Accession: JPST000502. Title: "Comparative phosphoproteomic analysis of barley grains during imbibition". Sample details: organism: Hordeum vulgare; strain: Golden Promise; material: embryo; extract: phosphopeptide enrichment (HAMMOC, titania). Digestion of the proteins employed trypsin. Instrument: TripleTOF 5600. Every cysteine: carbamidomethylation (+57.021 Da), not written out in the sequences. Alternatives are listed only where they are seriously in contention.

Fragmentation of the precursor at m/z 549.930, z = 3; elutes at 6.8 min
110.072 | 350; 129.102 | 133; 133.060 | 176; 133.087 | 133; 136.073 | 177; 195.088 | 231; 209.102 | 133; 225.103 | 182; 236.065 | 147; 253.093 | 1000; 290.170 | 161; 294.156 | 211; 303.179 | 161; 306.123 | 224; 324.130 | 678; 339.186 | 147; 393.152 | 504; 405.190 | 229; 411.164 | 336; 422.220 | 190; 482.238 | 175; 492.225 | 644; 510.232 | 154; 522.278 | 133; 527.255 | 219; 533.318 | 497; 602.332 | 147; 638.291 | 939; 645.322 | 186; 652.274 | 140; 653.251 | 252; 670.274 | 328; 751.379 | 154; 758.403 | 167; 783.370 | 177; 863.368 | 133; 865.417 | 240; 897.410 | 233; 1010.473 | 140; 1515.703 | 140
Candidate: DHASVQINIGHVDEN
How sure: high
Mods: none; Molecular formula: C68H106N22O26; Calculated mass: 1646.7649 Da; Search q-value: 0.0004; Cleavage: one end was not made by the enzyme; Stretches of unproven order: D1-H2, G10-E14
Peaks accounted for:
110.07 immonium H
133.06 y(1)
195.09 int. GH
209.10 int. HA
225.10 a(2)
253.09 b(2)
294.16 int. GHV
306.12 b(3)-H2O
324.13 b(3)
393.15 b(4)-H2O
411.16 b(4)
482.24 a(5)
492.23 b(5)-H2O
510.23 b(5)
638.29 b(6)
652.27 y(6)-H2O
653.25 y(6)-NH3
670.27 y(6)
751.38 b(7)
783.37 y(7)
865.42 b(8)
897.41 y(8)
1010.47 y(9)
1515.70 b(14)